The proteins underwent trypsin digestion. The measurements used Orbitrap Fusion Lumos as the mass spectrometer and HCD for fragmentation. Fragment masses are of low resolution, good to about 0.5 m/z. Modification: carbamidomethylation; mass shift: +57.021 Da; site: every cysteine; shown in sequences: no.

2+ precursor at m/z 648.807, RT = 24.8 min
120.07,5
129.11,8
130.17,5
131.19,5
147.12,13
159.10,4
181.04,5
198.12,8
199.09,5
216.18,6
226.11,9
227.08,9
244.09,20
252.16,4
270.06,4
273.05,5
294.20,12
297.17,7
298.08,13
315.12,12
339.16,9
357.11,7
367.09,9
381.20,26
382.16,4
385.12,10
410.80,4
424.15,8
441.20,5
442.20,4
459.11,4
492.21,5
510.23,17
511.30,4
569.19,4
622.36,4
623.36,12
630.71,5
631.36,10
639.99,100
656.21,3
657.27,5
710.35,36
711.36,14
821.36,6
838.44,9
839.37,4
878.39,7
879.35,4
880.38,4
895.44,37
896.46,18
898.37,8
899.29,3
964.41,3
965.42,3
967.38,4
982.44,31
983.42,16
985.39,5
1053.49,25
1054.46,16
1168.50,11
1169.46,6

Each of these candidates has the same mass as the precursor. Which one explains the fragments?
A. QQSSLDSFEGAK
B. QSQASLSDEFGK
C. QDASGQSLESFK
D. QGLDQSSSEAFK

It's C: QDASGQSLESFK.

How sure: near certain, 99%
Interpreted peaks:
- imm(F), 120.07
- y1-H2O, 129.11
- y1, 147.12
- a2, 216.18
- b2-H2O, 226.11
- b2, 244.09
- y2, 294.20
- b3-H2O, 297.17
- b3-NH3, 298.08
- b3, 315.12
- y3, 381.20
- y3 M+1, 382.16
- b4-NH3, 385.12
- b5-H2O, 441.20
- b5, 459.11
- y4-H2O, 492.21
- y4, 510.23
- y4 M+1, 511.30
- b6-H2O, 569.19
- y5, 623.36
- parent-H2O 2+, 639.99
- b7-H2O, 656.21
- b7-NH3, 657.27
- y6, 710.35
- y6 M+1, 711.36
- y7-NH3, 821.36
- y7, 838.44
- y7 M+1, 839.37
- y8-NH3, 878.39
- y8-NH3 M+1, 879.35
- y8, 895.44
- y8 M+1, 896.46
- b9-H2O, 898.37
- y9-H2O, 964.41
- y9-NH3, 965.42
- y9, 982.44
- y9 M+1, 983.42
- b10-H2O, 985.39
- y10, 1053.49
- y10 M+1, 1054.46
- y11, 1168.50
- y11 M+1, 1169.46